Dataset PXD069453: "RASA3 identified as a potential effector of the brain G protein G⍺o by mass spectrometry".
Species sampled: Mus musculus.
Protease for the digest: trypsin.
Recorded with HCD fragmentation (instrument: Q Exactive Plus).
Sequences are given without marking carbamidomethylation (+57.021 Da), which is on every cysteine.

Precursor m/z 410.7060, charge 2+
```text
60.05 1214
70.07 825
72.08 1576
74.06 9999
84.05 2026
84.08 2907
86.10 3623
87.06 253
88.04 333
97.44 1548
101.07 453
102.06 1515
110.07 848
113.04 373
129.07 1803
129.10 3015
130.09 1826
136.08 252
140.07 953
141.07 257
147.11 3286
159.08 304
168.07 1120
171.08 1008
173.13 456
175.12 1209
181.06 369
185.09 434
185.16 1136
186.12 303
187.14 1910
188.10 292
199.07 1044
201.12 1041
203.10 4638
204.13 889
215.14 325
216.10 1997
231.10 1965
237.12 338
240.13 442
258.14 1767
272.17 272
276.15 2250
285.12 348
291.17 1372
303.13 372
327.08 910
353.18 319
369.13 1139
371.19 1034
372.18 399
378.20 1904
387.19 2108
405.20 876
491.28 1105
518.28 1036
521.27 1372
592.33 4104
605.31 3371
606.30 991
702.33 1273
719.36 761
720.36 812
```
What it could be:
  TNSLEEK (0.99)
Mods: none; Chemical formula: C33H57N9O15; Theoretical neutral mass: 819.3974 Da; Error: +0.0 ppm; Matched intensity: 54%; Bonds covered: 6 of 6; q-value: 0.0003; Species: Mus musculus; Neutral mass: 819.397 Da; Residues the ladder does not order: none
Identified fragments: 147.11 = y1 | 276.15 = y2 | 405.20 = y3 | 518.28 = y4 | 605.31 = y5 | 719.36 = y6 | 216.10 = b2 | 303.13 = b3 | 129.10 = y1-18 | 130.09 = y1-17 | 258.14 = y2-18 | 387.19 = y3-18 | 702.33 = y6-17 | 199.07 = b2-17 | 285.12 = b3-18 | 74.06 = a1 | 188.10 = a2 | 173.13 = int SL-28 | 201.12 = int SL | 60.05 = Imm-S | 84.05 = Imm-E-18 | 84.08 = Imm-K-17 | 86.10 = Imm-L/I | 87.06 = Imm-N | 102.06 = Imm-E